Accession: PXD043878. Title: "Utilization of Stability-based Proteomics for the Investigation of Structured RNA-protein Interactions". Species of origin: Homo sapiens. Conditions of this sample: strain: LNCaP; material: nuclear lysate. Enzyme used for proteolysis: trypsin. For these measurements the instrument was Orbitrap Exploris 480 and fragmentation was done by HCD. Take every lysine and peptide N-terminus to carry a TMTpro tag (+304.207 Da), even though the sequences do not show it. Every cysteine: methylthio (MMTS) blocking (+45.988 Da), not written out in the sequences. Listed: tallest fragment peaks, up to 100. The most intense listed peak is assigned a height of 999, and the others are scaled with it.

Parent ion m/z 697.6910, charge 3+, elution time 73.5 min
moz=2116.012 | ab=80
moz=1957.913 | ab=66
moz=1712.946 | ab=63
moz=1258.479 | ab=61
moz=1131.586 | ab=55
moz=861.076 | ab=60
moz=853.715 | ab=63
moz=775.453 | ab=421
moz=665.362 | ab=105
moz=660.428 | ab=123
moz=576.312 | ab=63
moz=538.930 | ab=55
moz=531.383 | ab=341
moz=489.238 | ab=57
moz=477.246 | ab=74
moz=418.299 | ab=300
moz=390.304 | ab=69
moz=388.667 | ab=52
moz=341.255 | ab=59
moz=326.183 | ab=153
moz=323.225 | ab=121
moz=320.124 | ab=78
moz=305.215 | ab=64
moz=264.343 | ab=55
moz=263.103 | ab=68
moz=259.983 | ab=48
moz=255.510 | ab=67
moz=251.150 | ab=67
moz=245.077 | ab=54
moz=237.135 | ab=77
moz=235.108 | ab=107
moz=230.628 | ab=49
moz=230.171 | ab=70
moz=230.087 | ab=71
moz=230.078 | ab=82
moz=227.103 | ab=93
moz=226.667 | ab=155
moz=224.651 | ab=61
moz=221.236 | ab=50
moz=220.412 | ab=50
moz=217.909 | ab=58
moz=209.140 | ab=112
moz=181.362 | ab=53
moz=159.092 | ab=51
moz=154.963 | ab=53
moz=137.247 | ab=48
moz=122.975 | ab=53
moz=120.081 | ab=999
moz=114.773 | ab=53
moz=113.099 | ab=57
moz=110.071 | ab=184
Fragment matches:
immonium H 110.071
immonium F 120.081
internal HV-CO 209.140
internal PE 227.103
internal GDG 230.078
internal DF-CO 235.108
internal HV 237.135
internal ED 245.077
internal IH 251.150
internal DF 263.103
cleaved tag 305.215
internal DFG 320.124
y3 326.183
a1 390.304
b1 418.299
internal PEIH 477.246
b2 531.383
internal PEIHV 576.312
b3 660.428
y6 665.362
b4 775.453
Rank 1: LLEDFGDGGAFPEIHVA (probable, 90%)
Theoretical neutral mass: 2090.0645 Da
Precursor error: -6.4 ppm
Explained intensity: 66%
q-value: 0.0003
Source protein: SNW domain-containing protein 1 (SNW1, Q13573)
Neutral mass: 2090.051 Da
Order not shown by the fragments: F5-F11, P12-I14, H15-A17